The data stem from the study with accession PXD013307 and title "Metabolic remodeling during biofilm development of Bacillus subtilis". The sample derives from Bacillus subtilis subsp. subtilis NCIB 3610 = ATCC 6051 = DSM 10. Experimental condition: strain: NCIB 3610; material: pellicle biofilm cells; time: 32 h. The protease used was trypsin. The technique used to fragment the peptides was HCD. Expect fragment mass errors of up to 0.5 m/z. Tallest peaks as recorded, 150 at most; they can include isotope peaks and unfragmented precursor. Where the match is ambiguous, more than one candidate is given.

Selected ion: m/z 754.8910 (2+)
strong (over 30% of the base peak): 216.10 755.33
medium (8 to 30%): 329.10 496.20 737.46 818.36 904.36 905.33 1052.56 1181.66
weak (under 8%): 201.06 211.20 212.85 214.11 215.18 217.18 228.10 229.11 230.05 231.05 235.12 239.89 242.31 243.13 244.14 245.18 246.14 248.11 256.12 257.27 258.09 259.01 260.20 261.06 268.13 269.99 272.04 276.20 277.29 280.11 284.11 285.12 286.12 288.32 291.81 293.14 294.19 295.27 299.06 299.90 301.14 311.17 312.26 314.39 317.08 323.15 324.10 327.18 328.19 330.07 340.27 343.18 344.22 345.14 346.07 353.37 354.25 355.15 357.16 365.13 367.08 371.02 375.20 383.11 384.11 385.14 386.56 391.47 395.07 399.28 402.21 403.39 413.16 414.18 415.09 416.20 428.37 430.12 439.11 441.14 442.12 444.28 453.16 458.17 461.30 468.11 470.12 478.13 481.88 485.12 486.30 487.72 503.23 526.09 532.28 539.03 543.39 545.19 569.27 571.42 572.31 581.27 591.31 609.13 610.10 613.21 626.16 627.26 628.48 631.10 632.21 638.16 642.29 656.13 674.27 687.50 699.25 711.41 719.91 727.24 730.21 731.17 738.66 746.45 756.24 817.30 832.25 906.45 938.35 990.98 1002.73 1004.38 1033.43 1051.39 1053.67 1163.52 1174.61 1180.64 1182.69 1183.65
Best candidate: TNIEFSSVQTNLR - secure
PTMs: none
Theoretical neutral mass: 1507.7631 Da
Error: +2.9 ppm
Bond coverage: 9 of 12
Taxon: Bacillus subtilis
Precursor neutral mass: 1507.767 Da
Residues the ladder does not order: T1-N2, N11-R13
What each peak is: 216.10 b2; 301.14 a3; 329.10 b3; 402.21 y3; 430.12 a4; 441.14 b4-NH3; 458.17 b4; 503.23 y4; 631.10 y5; 730.21 y6; 731.17 y6 isotope; 817.30 y7; 904.36 y8; 1033.43 y9-H2O; 1051.39 y9; 1180.64 y10